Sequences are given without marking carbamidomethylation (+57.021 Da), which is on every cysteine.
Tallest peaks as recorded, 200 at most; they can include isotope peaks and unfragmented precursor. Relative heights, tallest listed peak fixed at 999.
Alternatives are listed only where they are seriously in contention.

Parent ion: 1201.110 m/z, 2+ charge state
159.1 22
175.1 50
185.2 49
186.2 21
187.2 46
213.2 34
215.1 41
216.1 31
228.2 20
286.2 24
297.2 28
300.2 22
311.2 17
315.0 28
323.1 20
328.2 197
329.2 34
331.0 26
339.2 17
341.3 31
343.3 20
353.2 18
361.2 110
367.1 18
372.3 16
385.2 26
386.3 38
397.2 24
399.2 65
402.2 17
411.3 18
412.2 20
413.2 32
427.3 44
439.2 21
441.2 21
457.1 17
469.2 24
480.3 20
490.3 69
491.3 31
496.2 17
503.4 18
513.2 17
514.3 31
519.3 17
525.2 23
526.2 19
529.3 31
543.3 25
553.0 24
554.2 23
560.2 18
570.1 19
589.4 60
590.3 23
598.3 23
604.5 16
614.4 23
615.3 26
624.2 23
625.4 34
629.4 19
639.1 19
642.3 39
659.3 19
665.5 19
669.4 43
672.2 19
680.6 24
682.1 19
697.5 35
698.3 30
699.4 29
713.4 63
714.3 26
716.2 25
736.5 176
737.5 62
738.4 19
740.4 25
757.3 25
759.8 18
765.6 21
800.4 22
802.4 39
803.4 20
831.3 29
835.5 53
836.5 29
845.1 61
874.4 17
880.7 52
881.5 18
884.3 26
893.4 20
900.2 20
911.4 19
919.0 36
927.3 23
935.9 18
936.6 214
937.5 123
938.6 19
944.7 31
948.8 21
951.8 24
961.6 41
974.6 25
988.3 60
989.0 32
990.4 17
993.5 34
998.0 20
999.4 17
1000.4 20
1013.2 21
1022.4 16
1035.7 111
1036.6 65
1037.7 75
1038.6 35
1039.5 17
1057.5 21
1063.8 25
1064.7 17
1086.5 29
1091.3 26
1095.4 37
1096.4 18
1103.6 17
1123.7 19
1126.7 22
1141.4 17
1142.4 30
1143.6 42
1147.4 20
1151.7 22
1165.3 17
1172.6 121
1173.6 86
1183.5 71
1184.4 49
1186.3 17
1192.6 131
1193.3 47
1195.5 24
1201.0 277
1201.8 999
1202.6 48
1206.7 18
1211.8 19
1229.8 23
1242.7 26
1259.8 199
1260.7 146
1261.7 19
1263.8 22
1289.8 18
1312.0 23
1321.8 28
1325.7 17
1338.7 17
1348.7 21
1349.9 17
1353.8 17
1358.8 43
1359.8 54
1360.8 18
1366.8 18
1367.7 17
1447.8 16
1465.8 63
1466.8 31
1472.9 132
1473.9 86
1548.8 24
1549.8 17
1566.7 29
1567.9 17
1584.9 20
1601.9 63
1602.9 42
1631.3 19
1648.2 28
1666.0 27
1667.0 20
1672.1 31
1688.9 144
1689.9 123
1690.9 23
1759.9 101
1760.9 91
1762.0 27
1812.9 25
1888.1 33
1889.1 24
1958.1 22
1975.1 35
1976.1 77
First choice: VLDVSQASENVSHVTVFVEGER
Match probability: 0.99
Lower-ranked matches: -
Modifications: none; Chemical formula: C103H165N29O37; Explained intensity: 44%; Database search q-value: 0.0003; Species: Trypanosoma brucei
Assignments: 175.1 is y1 | 185.2 is a2 | 213.2 is b2 | 286.2 is y2-H2O | 300.2 is a3 | 328.2 is b3 | 343.3 is y3-H2O | 361.2 is y3 | 427.3 is b4 | 490.3 is y4 | 491.3 is y4 isotope | 514.3 is b5 | 589.4 is y5 | 590.3 is y5 isotope | 625.4 is b6-NH3 | 713.4 is b7 | 714.3 is b7 isotope | 736.5 is y6 | 737.5 is y6 isotope | 800.4 is b8 | 835.5 is y7 | 836.5 is y7 isotope | 880.7 is y16²⁺ | 936.6 is y8 | 937.5 is y8 isotope | 944.7 is y17²⁺ | 1035.7 is y9 | 1036.6 is y9 isotope | 1037.7 is y19²⁺ | 1172.6 is y10 | 1173.6 is y10 isotope | 1192.6 is precursor-H2O²⁺ | 1229.8 is b12 | 1242.7 is y11-NH3 | 1259.8 is y11 | 1260.7 is y11 isotope | 1338.7 is a13 | 1358.8 is y12 | 1366.8 is b13 | 1367.7 is b13 isotope | 1447.8 is b14-H2O | 1465.8 is b14 | 1466.8 is b14 isotope | 1472.9 is y13 | 1473.9 is y13 isotope | 1548.8 is b15-H2O | 1601.9 is y14 | 1602.9 is y14 isotope | 1666.0 is b16 | 1667.0 is b16 isotope | 1688.9 is y15 | 1689.9 is y15 isotope | 1759.9 is y16 | 1760.9 is y16 isotope | 1812.9 is b17 | 1888.1 is y17 | 1889.1 is y17 isotope | 1975.1 is y18

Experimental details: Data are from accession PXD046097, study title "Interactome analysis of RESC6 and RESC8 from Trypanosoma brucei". Taxon: Trypanosoma brucei. Experimental condition: strain: procyclic form 29-13; material: mitochondrial extract; extract: streptavidin pulldown of biotinylated proteins; genotype: RESC6-TurboID, RESC14 RNAi. The peptides result from digestion with trypsin. Fragmentation was carried out by HCD, with Orbitrap Fusion Lumos as the instrument. Expect fragment mass errors of up to 0.5 m/z.